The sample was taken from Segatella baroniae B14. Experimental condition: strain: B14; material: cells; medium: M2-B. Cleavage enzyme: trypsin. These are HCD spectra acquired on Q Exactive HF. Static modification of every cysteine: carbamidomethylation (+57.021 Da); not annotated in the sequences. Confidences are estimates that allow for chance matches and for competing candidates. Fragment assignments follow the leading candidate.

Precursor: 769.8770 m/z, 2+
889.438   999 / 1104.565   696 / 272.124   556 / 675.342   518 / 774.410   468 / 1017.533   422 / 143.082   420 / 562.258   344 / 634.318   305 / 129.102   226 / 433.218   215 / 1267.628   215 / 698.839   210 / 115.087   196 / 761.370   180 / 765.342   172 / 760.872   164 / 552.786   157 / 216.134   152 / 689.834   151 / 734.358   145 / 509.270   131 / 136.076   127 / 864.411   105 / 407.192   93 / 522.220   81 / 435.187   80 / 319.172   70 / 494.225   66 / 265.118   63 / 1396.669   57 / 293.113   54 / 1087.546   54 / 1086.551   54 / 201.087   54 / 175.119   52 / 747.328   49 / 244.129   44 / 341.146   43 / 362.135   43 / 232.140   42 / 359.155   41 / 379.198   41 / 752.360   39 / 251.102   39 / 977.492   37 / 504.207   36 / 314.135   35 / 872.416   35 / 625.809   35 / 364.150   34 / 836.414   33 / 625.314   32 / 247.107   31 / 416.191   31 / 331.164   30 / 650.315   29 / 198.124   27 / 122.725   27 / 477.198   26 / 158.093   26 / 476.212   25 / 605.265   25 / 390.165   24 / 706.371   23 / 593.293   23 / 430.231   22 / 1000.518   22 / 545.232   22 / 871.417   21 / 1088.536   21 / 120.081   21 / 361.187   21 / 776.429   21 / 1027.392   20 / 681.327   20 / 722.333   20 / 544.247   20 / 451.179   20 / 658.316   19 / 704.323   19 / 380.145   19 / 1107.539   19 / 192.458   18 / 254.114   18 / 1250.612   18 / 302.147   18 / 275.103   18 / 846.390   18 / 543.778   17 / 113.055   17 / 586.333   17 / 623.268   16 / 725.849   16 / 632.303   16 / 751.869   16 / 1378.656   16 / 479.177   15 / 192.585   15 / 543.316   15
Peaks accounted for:
ion	m/z
y1+ +R	175.119
y2+ +G	232.140
y3+ +S	319.172
y4+ +N	433.218
y5+ +E	562.258
y6+ +I	675.342
y7+ +V	774.410
y8+ +D	889.438
y9+ +K	1017.533
y9++	509.270
y10+ +S	1104.565
y10++	552.786
y11+ +Y	1267.628
y11++	634.318
y12+ +E	1396.669
y12++	698.839
y13++ +A	734.358
b2+ +AA	143.082
b3+ +E	272.124
b4+ +Y	435.187
b5+ +S	522.220
b6+ +K	650.315
b7+ +D	765.342
b8+ +V	864.411
b9+ +I	977.492
y1-NH3+	158.093
y3-NH3+	302.147
y4-NH3+	416.191
y5-H2O+	544.247
y5-NH3+	545.232
y6-NH3+	658.316
y7-NH3++	379.198
y8-NH3+	872.416
y10-H2O+	1086.551
y10-NH3+	1087.546
y10-H2O++	543.778
y11-NH3+	1250.612
y11-H2O++	625.314
y11-NH3++	625.809
y12-H2O+	1378.656
y12-H2O++	689.834
y13-NH3++	725.849
b3-H2O+	254.114
b5-H2O+	504.207
b6-H2O+	632.303
b7-H2O+	747.328
b10-H2O+	1088.536
a2+	115.087
a3+	244.129
a4+	407.192
a5+	494.225
a8+	836.414
prec-H2O++	760.872
prec-NH3++	761.370
int(SK-H2O)	198.124
int(AE)	201.087
int(SK)	216.134
int(YS)	251.102
int(EY-CO)	265.118
int(EY-H2O)	275.103
int(EY)	293.113
int(SKD)	331.164
int(EYS-H2O)	362.135
int(AEY)	364.150
int(EYS)	380.145
int(SKDV)	430.231
int(AEYS)	451.179
Y immonium	136.076
Best hit: AAEYSKDVIENSGR
Confidence: 99%
Modified residues: none
Elemental formula: C64H103N19O25
Theoretical neutral mass: 1537.7372 Da
Mass error: +1.4 ppm
Backbone bonds with an ion: 13 of 13
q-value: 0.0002
Protein match: Putative lipoprotein (PBR_0364, D8DY15)
Position in protein: 233-246
Taxon: Segatella baroniae
Precursor neutral mass: 1537.739 Da
Residues the ladder does not order: none